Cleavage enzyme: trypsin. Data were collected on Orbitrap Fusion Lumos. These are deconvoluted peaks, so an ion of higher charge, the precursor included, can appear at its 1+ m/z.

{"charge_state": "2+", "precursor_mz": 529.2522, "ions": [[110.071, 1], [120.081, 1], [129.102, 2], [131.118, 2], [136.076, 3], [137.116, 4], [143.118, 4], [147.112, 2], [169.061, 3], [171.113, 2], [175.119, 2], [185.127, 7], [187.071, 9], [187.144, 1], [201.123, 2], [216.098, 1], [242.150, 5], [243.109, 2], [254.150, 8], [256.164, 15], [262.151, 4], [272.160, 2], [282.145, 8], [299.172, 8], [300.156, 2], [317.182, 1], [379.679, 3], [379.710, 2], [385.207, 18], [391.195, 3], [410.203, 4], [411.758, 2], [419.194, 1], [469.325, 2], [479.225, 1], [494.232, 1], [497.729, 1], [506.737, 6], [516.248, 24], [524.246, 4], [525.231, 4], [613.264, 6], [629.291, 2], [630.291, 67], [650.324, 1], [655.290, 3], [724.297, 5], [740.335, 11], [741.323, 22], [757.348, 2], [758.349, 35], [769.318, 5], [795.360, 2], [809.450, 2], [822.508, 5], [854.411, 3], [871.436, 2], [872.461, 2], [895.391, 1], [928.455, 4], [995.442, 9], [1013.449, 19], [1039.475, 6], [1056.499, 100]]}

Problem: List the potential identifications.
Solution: EGLQNMEAR(+10)
Match probability: 0.99

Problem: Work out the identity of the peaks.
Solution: {"143.12": "int GL-CO", "169.06": "b2-H2O", "171.11": "int GL", "185.13": "y1", "187.07": "b2", "242.15": "int LQ", "243.11": "int QN", "256.16": "y2", "272.16": "a3", "282.15": "b3-H2O", "299.17": "int GLQ", "300.16": "b3", "379.68": "y6++", "385.21": "y3", "410.20": "b4-H2O", "516.25": "y4", "524.25": "b5-H2O", "525.23": "b5-NH3", "613.26": "y5-NH3", "630.29": "y5", "655.29": "b6-H2O", "740.34": "y6-H2O", "741.32": "y6-NH3", "758.35": "y6", "854.41": "y7-NH3", "871.44": "y7", "928.46": "y8"}

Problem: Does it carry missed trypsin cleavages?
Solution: None were missed.

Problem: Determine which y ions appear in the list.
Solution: y1, y2, y3, y4, y5, y6, y7 and y8.

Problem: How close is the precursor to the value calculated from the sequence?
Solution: The m/z should be 529.2522 in theory, so the error is +0.1 ppm.